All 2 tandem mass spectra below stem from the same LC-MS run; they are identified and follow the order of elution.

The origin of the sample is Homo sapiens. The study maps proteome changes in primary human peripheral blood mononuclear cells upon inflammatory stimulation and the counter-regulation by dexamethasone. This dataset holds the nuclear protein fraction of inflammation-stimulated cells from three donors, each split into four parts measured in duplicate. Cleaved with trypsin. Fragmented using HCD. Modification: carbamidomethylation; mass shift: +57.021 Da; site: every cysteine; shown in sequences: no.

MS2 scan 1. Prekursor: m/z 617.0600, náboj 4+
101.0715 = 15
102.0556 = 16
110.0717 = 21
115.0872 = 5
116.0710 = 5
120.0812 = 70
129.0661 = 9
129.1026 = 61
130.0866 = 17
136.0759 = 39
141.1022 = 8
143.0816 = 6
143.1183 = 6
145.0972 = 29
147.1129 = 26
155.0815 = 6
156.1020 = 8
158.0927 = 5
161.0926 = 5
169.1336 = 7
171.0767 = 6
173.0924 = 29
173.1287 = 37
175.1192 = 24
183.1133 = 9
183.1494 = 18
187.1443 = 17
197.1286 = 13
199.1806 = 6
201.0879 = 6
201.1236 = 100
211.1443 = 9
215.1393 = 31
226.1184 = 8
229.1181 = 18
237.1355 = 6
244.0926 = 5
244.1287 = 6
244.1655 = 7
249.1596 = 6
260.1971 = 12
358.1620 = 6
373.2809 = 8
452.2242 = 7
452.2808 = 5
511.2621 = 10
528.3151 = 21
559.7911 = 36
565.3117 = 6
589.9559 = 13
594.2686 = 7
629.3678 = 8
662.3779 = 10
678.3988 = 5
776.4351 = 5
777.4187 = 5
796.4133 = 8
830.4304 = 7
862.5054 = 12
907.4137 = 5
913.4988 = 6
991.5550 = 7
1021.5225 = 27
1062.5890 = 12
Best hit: DIEISTEEEKDTGDLKDSSLLK (very likely)
Chemical formula: C103H173N25O44
Calculated mass: 2464.2068 Da
Backbone bonds with an ion: 7 of 21
Fragment matches:
101.0715 = 15 ?
102.0556 = 16 imm. E
110.0717 = 21 ?
115.0872 = 5 ?
116.0710 = 5 ?
120.0812 = 70 ?
129.0661 = 9 ?
129.1026 = 61 y1-H2O
130.0866 = 17 y1-NH3
136.0759 = 39 ?
141.1022 = 8 ?
143.0816 = 6 ?
143.1183 = 6 ?
145.0972 = 29 ?
147.1129 = 26 y1
155.0815 = 6 ?
156.1020 = 8 ?
158.0927 = 5 ?
161.0926 = 5 ?
169.1336 = 7 ?
171.0767 = 6 ?
173.0924 = 29 ?
173.1287 = 37 ?
175.1192 = 24 ?
183.1133 = 9 ?
183.1494 = 18 ?
187.1443 = 17 y3^2
197.1286 = 13 ?
199.1806 = 6 ?
201.0879 = 6 ?
201.1236 = 100 a2
211.1443 = 9 ?
215.1393 = 31 ?
226.1184 = 8 ?
229.1181 = 18 b2
237.1355 = 6 ?
244.0926 = 5 ?
244.1287 = 6 ?
244.1655 = 7 ?
249.1596 = 6 ?
260.1971 = 12 y2
358.1620 = 6 b3
373.2809 = 8 y3
452.2242 = 7 ?
452.2808 = 5 y8^2
511.2621 = 10 ?
528.3151 = 21 ?
559.7911 = 36 ?
565.3117 = 6 ?
589.9559 = 13 ?
594.2686 = 7 ?
629.3678 = 8 ?
662.3779 = 10 y6
678.3988 = 5 ?
776.4351 = 5 ?
777.4187 = 5 ?
796.4133 = 8 ?
830.4304 = 7 y15-H2O^2
862.5054 = 12 ?
907.4137 = 5 ?
913.4988 = 6 ?
991.5550 = 7 ?
1021.5225 = 27 ?
1062.5890 = 12 ?

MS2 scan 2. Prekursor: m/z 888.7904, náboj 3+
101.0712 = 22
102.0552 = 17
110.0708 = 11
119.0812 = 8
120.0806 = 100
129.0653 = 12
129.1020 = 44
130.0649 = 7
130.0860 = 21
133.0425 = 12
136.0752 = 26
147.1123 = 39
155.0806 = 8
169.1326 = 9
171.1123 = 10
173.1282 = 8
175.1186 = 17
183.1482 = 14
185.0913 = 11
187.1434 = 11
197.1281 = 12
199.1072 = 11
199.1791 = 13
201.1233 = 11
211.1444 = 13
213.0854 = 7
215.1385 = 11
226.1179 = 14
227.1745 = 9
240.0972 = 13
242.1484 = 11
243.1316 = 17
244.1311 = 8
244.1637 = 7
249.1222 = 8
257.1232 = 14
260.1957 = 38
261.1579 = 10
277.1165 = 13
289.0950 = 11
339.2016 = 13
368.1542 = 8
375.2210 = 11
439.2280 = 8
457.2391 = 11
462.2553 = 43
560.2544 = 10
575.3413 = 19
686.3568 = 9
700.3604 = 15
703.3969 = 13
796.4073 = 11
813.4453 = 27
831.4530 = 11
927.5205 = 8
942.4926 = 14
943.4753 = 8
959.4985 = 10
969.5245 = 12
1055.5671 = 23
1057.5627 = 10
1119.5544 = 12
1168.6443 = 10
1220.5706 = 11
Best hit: DKLSQQILELFETCQQQISDLK (near certain)
Chemical formula: C115H190N30O40S
Calculated mass: 2663.3476 Da
Backbone bonds with an ion: 15 of 21
Fragment matches:
101.0712 = 22 imm. Q
102.0552 = 17 imm. E
110.0708 = 11 ?
119.0812 = 8 ?
120.0806 = 100 imm. F
129.0653 = 12 ?
129.1020 = 44 y1-H2O
130.0649 = 7 ?
130.0860 = 21 y1-NH3
133.0425 = 12 imm. C(cam)
136.0752 = 26 ?
147.1123 = 39 y1
155.0806 = 8 ?
169.1326 = 9 ?
171.1123 = 10 ?
173.1282 = 8 internal LS-CO
175.1186 = 17 ?
183.1482 = 14 ?
185.0913 = 11 ?
187.1434 = 11 ?
197.1281 = 12 ?
199.1072 = 11 ?
199.1791 = 13 internal IL-CO
201.1233 = 11 internal LS
211.1444 = 13 ?
213.0854 = 7 ?
215.1385 = 11 internal LE-CO
226.1179 = 14 b2-H2O
227.1745 = 9 internal IL
240.0972 = 13 ?
242.1484 = 11 internal QI
243.1316 = 17 internal LE
244.1311 = 8 b2
244.1637 = 7 ?
249.1222 = 8 internal FE-CO
257.1232 = 14 internal QQ
260.1957 = 38 y2
261.1579 = 10 internal LF
277.1165 = 13 internal FE
289.0950 = 11 internal CQ
339.2016 = 13 b3-H2O
368.1542 = 8 ?
375.2210 = 11 y3
439.2280 = 8 ?
457.2391 = 11 internal LSQQ
462.2553 = 43 y4
560.2544 = 10 ?
575.3413 = 19 y5
686.3568 = 9 ?
700.3604 = 15 b6
703.3969 = 13 y6
796.4073 = 11 b7-NH3
813.4453 = 27 b7
831.4530 = 11 y7
927.5205 = 8 ?
942.4926 = 14 y8-NH3
943.4753 = 8 ?
959.4985 = 10 y8
969.5245 = 12 ?
1055.5671 = 23 b9
1057.5627 = 10 ?
1119.5544 = 12 y9
1168.6443 = 10 b10
1220.5706 = 11 y10